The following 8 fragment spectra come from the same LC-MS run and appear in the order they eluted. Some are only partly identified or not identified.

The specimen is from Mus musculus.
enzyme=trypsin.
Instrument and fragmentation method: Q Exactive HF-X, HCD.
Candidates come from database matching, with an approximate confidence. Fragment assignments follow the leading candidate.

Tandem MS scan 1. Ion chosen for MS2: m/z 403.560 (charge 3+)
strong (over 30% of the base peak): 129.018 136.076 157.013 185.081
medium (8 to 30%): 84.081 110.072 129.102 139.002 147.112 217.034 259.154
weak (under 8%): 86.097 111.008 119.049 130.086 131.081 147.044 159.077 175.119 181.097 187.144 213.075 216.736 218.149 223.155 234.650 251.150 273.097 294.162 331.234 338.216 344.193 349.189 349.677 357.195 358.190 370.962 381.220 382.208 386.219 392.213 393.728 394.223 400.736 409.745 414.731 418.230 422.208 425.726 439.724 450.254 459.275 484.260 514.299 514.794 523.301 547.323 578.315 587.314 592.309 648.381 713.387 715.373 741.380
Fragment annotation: y1 +K at 147.11 | y2 +A at 218.15 | y3 +I at 331.23 | y4²⁺ +H at 234.65 | y7²⁺ +RGH at 409.75 | y8²⁺ +V at 459.28 | y9²⁺ +Q at 523.30 | b6 at 741.38 | b7²⁺ +H at 439.72 | y1-H2O at 129.10 | y1-NH3 at 130.09 | y9-NH3²⁺ at 514.79 | a6 at 713.39 | internal VRGH at 450.25 | K-NH3 immonium at 84.08 | L/I immonium at 86.10 | H immonium at 110.07 | Y immonium at 136.08
Best match: YQVRGHHIAK
Certainty: very likely
Next best: nothing close
Cleavages seen: 7 of 9
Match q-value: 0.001
Peptide ends: one end was not made by the enzyme

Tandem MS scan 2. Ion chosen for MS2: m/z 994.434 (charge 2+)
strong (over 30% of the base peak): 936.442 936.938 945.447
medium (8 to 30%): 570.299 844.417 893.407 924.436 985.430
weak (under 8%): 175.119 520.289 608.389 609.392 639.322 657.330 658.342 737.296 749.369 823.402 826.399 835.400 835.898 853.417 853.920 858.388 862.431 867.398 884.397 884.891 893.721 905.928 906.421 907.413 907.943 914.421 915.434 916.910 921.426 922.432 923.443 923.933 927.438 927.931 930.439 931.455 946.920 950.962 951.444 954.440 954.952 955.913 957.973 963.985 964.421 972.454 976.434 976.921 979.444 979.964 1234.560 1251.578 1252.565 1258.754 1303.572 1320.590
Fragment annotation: y1 +R at 175.12 | y6 at 570.30 | y7 +S[+79.9663] at 737.30 | y17²⁺ at 893.41 | b12 at 1251.58 | y7-H3PO4 at 639.32 | y17-H3PO4²⁺ at 844.42 | y17-H2O²⁺ at 884.40 | y17-NH3²⁺ at 884.89 | b12-NH3 at 1234.56 | b13-H3PO4 at 1320.59 | b18-H3PO4²⁺ at 858.39 | parent-H3PO4²⁺ at 945.45 | parent-H2O²⁺ at 985.43
Best match: SDGRTSSGFRAES[+79.9663]PGPGSR
Certainty: toss-up
Next best: nothing close

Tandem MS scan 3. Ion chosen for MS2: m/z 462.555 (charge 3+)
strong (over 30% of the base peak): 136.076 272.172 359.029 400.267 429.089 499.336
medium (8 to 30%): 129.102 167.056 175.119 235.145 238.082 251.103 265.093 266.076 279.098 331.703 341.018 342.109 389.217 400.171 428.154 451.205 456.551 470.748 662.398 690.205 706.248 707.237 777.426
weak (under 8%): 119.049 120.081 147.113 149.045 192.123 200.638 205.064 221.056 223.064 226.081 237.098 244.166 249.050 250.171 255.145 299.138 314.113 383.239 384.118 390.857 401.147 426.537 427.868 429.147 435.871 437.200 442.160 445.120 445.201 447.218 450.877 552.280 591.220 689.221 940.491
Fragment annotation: y1 +R at 175.12 | y2 +P at 272.17 | y3 +K at 400.27 | y3²⁺ at 200.64 | y4 +V at 499.34 | y4²⁺ at 250.17 | y5 +Y at 662.40 | y5²⁺ at 331.70 | y6 +D at 777.43 | y6²⁺ at 389.22 | y7 +Y at 940.49 | y7²⁺ at 470.75 | y8²⁺ +Y at 552.28 | b2 +N[-17.0265]Q at 226.08 | y2-NH3 at 255.15 | y3-NH3 at 383.24 | y3-NH3²⁺ at 192.12 | b3-H2O at 265.09 | b3-NH3 at 266.08 | b4-H2O at 428.15 | b5-H2O at 591.22 | b6-H2O at 706.25 | b6-NH3 at 707.24 | parent-H2O³⁺ at 456.55 | internal YD-CO at 251.10 | internal YD at 279.10 | internal YYD at 442.16 | Y immonium at 136.08
Best match: N[-17.0265]QGYYDYVKPR
Certainty: toss-up
Next best: NQ[-17.0265]GYYDYVKPR (long shot); Q[-17.0265]NGYYDYVKPR (long shot)

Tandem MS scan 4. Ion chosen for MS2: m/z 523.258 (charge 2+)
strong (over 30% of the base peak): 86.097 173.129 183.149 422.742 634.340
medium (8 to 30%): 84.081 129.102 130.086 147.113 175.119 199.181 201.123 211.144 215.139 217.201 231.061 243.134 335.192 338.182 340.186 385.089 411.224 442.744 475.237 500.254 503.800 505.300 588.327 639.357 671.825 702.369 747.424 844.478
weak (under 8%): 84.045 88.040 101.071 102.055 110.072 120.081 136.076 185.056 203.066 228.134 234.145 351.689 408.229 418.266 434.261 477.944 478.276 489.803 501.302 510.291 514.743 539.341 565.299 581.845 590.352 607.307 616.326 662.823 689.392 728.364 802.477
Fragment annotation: y1 +R at 175.12 | y2 +Y at 338.18 | y3 +H at 475.24 | y4 +L at 588.33 | y5 +N at 702.37 | y5²⁺ at 351.69 | y6²⁺ +L at 408.23 | b2 +DD at 231.06 | a1 at 88.04 | a2 at 203.07 | parent-NH3²⁺ at 514.74 | internal LNLH at 478.28 | L/I immonium at 86.10 | H immonium at 110.07 | Y immonium at 136.08
Best match: DDLNLHYR
Certainty: very likely
Next best: nothing close
Cleavages seen: 6 of 7
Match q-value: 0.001
Taxon: Mus musculus
Peptide ends: one end was not made by the enzyme

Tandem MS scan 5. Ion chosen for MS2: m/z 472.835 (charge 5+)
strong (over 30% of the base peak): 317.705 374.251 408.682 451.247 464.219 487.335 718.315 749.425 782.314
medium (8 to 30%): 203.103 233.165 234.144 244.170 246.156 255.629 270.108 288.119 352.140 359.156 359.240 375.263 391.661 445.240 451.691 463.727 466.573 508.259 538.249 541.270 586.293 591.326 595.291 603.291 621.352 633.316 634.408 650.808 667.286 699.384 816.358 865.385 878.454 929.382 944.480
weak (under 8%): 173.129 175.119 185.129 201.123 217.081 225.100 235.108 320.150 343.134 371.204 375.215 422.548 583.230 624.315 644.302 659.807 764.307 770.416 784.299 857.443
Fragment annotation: none
Best match: none found

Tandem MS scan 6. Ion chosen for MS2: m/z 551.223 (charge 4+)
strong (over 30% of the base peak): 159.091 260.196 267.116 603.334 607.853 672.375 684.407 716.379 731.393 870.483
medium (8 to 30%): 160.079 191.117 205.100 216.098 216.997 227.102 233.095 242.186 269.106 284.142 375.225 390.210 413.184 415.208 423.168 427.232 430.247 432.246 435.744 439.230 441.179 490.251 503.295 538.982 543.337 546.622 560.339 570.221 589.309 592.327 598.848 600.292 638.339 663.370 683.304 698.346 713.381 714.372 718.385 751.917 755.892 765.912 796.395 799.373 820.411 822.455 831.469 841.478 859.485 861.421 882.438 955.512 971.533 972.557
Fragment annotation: none
Best match: none found

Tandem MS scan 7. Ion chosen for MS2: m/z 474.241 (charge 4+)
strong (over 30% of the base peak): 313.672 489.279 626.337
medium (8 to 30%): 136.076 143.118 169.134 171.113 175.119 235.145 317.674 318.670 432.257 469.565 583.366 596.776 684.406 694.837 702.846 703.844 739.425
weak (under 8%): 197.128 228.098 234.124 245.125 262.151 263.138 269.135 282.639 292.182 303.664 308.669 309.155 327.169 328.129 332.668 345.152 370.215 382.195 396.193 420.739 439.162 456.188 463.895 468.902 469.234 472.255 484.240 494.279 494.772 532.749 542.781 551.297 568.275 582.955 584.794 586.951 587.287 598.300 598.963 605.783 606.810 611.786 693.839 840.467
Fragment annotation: y1 +R at 175.12 | y2 +S at 262.15 | y4 +GL at 432.26 | y5 +G at 489.28 | y6 +H at 626.34 | y6²⁺ at 313.67 | y7 +I at 739.43 | y7²⁺ at 370.22 | y8 +T at 840.47 | y8²⁺ at 420.74 | y10²⁺ +NF at 551.30 | y13³⁺ +PVE[+23.9581] at 484.24 | y17³⁺ at 598.96 | b2 +VA at 171.11 | y2-NH3 at 245.13 | y5-NH3 at 472.26 | y10-NH3²⁺ at 542.78 | b4-H2O at 327.17 | a2 at 143.12 | internal VP-CO at 169.13 | internal VP at 197.13
Best match: VASSVPVENFTIHGGLSR plus an aluminium ion in place of three protons (+23.958 Da), site not determined
Certainty: very likely
Next best: nothing close
Taxon: Mus musculus

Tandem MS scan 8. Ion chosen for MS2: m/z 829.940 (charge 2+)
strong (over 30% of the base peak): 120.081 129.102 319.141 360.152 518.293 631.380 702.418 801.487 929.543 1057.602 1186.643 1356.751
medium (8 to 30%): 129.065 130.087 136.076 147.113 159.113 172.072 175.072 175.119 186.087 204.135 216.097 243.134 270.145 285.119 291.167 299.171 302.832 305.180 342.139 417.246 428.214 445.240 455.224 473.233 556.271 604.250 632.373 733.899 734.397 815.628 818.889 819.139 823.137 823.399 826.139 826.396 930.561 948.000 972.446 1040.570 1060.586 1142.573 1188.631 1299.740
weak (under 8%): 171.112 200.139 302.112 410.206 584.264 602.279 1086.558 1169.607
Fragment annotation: y3 +RLE at 417.25 | y4 +T at 518.29 | y5 +I at 631.38 | y6 +A at 702.42 | y7 +V at 801.49 | y8 +Q at 929.54 | y9 +Q at 1057.60 | y10 +E at 1186.64 | y11 +L at 1299.74 | y12 +G at 1356.75 | b2 +SS at 175.07 | b4 +QG at 360.15 | b5 +L at 473.23 | b6 +E at 602.28 | y2-H2O at 243.13 | y9-NH3 at 1040.57 | y13-H2O²⁺ at 733.90 | y13-NH3²⁺ at 734.40 | b3-H2O at 285.12 | b4-H2O at 342.14 | b5-H2O at 455.22 | b6-H2O at 584.26 | a5 at 445.24 | internal GL at 171.11 | internal QG at 186.09 | internal SQ at 216.10 | internal QGL at 299.17 | internal QGLE at 428.21
Best match: SSQGLEQQVAITRLE
Certainty: near certain
Next best: nothing close
Cleavages seen: 11 of 14
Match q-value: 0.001
Taxon: Mus musculus
Peptide ends: one end was not made by the enzyme